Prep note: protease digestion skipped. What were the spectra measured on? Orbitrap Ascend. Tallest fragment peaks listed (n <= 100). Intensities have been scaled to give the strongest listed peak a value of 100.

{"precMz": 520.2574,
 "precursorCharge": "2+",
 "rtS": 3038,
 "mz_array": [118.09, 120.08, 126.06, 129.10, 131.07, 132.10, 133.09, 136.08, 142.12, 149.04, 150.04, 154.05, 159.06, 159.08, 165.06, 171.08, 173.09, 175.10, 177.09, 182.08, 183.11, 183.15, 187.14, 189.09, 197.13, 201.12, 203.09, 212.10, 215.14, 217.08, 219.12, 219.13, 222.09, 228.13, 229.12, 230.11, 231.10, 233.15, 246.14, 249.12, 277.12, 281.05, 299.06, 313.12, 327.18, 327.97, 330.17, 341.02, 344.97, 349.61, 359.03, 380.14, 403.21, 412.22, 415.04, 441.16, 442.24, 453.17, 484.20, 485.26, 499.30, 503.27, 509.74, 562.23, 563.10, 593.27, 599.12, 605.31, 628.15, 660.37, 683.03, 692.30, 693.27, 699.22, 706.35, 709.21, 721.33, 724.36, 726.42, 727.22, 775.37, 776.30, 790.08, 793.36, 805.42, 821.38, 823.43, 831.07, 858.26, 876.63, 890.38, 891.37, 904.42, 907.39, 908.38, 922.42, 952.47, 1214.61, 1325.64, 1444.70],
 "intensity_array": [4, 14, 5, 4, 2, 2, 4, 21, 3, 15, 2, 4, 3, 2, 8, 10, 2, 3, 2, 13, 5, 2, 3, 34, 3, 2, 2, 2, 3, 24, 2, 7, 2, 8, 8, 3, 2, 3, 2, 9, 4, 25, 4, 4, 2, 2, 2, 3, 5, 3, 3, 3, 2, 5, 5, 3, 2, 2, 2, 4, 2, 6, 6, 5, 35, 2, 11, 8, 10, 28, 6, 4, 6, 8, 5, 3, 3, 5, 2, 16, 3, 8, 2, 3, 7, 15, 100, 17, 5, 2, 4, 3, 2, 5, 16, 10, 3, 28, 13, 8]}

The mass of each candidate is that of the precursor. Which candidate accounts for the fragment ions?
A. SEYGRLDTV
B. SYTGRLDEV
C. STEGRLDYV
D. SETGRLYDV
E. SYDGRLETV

Candidate A: SEYGRLDTV. b and y ions with a match: 12 for A, 3 for B, 4 for C, 6 for D and 5 for E.

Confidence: 0.99
Fragment assignments:
118.09	y1
219.13	y2
660.37	y6
823.43	y7
412.22	y7++
952.47	y8
217.08	b2
380.14	b3
593.27	b5
706.35	b6
821.38	b7
922.42	b8
201.12	y2-H2O
805.42	y7-H2O
403.21	y7-H2O++
904.42	b8-H2O
189.09	a2
330.17	int. LDT
442.24	int. GRLD
136.08	imm. Y